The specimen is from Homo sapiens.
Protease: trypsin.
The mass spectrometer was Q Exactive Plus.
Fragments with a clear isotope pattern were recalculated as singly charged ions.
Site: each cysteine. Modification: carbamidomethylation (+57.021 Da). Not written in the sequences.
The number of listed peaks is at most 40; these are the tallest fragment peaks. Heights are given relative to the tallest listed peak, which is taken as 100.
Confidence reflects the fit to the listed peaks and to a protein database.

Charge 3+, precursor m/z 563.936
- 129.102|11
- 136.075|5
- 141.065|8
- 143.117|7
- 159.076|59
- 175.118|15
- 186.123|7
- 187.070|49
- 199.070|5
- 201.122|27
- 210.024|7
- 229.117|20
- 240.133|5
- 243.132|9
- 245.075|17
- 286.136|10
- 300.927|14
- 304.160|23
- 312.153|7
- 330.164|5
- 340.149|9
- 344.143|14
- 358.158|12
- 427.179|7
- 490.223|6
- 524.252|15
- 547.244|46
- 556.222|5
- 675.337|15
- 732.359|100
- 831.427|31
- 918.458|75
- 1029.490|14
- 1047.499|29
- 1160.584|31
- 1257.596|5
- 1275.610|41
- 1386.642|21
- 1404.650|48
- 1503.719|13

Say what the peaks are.
y_1: 175.12
y_2: 304.16
y_4: 490.22
y_5: 547.24
y_6: 675.34
y_7: 732.36
y_8: 831.43
y_9: 918.46
y_10: 1047.50
y_10++: 524.25
y_11: 1160.58
y_12: 1275.61
y_13: 1404.65
y_14: 1503.72
b_2: 187.07
b_3: 286.14
b_13: 1257.60
b_14: 1386.64
y_10-H2O: 1029.49
a_2: 159.08
internal-GK: 186.12
internal-VE-CO: 201.12
internal-VE: 229.12
internal-LE: 243.13
internal-ED: 245.08
internal-LES-H2O: 312.15
internal-LES: 330.16
internal-EDL-H2O: 340.15
internal-VED: 344.14
internal-EDL: 358.16

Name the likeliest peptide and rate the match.
DAVEDLESVGKGGEER, 0.99

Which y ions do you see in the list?
y1, y2, y4, y5, y6, y7, y8, y9, y10, y11, y12, y13 and y14.

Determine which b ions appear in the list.
b2, b3, b13 and b14.